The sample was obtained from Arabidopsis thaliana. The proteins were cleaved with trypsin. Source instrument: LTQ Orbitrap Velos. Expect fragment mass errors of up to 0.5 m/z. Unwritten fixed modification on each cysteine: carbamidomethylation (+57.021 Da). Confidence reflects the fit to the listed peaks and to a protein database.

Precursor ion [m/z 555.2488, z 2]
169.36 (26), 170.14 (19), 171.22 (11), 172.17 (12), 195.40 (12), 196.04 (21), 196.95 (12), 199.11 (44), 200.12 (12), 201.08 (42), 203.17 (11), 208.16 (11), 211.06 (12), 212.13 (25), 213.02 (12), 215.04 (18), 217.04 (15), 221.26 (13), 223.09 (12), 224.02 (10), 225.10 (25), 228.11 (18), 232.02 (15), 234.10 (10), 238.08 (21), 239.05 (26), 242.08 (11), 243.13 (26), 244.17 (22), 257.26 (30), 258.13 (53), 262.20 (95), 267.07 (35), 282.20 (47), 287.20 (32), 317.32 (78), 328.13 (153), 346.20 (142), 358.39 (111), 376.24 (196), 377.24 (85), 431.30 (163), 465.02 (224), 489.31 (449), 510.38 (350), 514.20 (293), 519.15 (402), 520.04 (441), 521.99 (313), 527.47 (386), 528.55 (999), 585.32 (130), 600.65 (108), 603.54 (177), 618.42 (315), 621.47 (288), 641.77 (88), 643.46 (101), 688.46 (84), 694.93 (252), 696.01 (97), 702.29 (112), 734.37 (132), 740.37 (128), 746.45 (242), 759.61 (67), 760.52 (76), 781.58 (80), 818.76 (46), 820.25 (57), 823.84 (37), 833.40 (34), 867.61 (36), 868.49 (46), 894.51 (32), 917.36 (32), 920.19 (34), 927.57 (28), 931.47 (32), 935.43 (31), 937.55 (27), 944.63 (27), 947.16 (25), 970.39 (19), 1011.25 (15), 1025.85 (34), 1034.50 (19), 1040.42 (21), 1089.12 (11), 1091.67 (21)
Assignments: y2 +SR at 262.20, b2 +[Acetyl]-M[Oxidation]P at 287.20, b4 +KI at 528.55, b5 +C at 688.46, b7 +CS at 935.43, b4-H2O at 510.38, b7-H2O at 917.36
Suggested sequence: [Acetyl]-M[Oxidation]PKICCSR
Match confidence: confident
Mass error: +0.3 ppm; Intensity explained: 19%; Cleavages seen: 5 of 7; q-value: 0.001; Protein's organism: Arabidopsis thaliana; Measured neutral mass: 1108.483 Da